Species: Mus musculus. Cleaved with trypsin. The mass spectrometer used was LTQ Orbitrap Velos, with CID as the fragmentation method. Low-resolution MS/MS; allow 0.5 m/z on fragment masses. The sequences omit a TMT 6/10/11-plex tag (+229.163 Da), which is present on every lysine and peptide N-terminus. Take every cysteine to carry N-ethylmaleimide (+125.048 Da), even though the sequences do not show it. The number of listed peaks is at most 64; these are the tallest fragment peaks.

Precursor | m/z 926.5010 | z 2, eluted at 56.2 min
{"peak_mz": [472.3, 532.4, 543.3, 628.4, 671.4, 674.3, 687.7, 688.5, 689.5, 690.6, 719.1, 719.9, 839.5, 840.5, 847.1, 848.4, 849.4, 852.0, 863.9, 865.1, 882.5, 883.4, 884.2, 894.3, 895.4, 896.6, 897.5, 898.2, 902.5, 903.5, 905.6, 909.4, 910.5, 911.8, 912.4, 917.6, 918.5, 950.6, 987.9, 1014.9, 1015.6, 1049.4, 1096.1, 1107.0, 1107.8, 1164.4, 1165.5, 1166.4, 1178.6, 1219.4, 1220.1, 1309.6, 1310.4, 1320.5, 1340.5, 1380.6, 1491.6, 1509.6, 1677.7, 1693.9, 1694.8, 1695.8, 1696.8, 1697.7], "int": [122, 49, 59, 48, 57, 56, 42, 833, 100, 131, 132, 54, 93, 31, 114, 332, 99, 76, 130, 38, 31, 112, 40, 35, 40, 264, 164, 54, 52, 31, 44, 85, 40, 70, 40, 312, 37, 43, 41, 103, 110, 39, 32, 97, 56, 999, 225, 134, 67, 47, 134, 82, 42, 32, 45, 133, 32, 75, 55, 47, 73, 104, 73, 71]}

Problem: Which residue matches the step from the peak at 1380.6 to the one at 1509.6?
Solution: The step is 129.0; glutamate (E) has residue mass 129.0 and matches it.

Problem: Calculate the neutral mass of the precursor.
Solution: Result 1850.987 Da; calc: (m/z − 1.00728) × 2.

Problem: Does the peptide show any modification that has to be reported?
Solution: No reportable modification.

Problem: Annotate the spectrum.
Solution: 532.4 y2 +KR, 688.5 y4 +GV, 950.6 y6 +FD, 1178.6 y7 +C, 1309.6 y8 +M, 1380.6 y9 +A, 1509.6 y10 +E, 472.3 b2 +LE, 543.3 b3 +A, 674.3 b4 +M, 902.5 b5 +C, 1049.4 b6 +F, 1164.4 b7 +D, 1320.5 b9 +GV, 1677.7 b10 +K, 839.5 b10++, 671.4 y4-NH3, 1491.6 y10-H2O, 917.6 parent-H2O++, 689.5 y4 isotope, 903.5 b5 isotope, 1165.5 b7 isotope, 1310.4 y8 isotope

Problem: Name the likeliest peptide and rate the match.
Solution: LEAMCFDGVKR - firm, 99%

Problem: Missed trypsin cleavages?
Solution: Missed cleavages: 1; C-terminal to K10.

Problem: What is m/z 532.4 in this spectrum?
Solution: Assignment for m/z 532.4: y2, i.e. the last 2 residues (KR), charge 1+.

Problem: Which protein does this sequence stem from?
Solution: Eukaryotic translation initiation factor 1A, X-chromosomal (Eif1ax, Q8BMJ3), residues 47 to 57; number of other genes with the same peptide: 1.